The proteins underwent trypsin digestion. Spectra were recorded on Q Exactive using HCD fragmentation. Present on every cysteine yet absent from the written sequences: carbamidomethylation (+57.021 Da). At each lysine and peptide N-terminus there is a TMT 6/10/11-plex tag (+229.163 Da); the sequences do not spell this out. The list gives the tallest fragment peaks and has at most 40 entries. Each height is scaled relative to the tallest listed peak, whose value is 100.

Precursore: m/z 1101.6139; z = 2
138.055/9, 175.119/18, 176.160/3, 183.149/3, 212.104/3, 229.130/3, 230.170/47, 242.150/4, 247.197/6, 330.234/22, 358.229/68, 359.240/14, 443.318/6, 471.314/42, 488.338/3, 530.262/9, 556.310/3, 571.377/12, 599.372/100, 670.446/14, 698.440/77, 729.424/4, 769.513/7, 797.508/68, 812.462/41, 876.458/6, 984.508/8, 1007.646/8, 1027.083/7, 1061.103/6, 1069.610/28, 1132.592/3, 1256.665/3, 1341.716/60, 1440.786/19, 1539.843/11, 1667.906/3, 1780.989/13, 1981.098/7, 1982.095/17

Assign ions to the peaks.
m/z 175.119: y1 +R
m/z 359.240: y3 +LA
m/z 729.424: y6 +QIE
m/z 876.458: y7 +M[Oxidation]
m/z 358.229: b1 +Q
m/z 471.314: b2 +L
m/z 599.372: b3 +Q
m/z 698.440: b4 +V
m/z 797.508: b5 +V
m/z 1007.646: b7 +PL
m/z 229.130: y2-NH3
m/z 812.462: y7-CH4SO
m/z 984.508: y9-CH4SO
m/z 1341.716: y12-CH4SO
m/z 1440.786: y13-CH4SO
m/z 1667.906: y15-CH4SO
m/z 1780.989: y16-CH4SO
m/z 330.234: a1
m/z 443.318: a2
m/z 571.377: a3
m/z 670.446: a4
m/z 769.513: a5
m/z 1069.610: prec-CH4SO²⁺
m/z 242.150: int(LQ)
m/z 530.262: int(PLFGD)
m/z 230.170: cleaved tag

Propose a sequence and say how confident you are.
{"QLQVVPLFGDM[Oxidation]QIELAR": "99%"}